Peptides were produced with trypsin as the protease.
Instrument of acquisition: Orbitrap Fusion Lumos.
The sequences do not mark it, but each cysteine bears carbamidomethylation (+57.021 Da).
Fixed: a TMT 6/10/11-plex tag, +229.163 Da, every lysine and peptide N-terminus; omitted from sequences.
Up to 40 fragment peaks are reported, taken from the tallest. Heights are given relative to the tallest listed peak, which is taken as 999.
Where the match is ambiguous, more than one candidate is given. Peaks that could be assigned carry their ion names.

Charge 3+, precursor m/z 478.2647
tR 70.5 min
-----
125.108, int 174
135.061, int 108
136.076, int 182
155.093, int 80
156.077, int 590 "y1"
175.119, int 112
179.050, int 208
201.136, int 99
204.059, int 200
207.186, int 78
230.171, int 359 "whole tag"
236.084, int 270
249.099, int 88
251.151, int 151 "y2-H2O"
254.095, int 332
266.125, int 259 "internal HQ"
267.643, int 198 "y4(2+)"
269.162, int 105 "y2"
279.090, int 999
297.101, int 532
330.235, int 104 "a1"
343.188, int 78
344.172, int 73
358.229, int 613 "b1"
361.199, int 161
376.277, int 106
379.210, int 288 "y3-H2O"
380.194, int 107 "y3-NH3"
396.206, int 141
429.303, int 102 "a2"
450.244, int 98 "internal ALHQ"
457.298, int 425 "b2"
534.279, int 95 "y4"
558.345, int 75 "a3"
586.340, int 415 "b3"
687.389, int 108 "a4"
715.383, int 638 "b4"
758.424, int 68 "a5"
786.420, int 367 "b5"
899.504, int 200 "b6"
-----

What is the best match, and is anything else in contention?
1. QVEEALHQLH | almost certain

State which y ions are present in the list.
y1, y2 and y4.

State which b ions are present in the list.
b1, b2, b3, b4, b5 and b6.

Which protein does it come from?
26S proteasome non-ATPase regulatory subunit 9 (Psmd9, Q9CR00), residues 92 to 101.

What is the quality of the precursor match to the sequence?
Since the calculated m/z is 478.2630, the error works out to +3.5 ppm.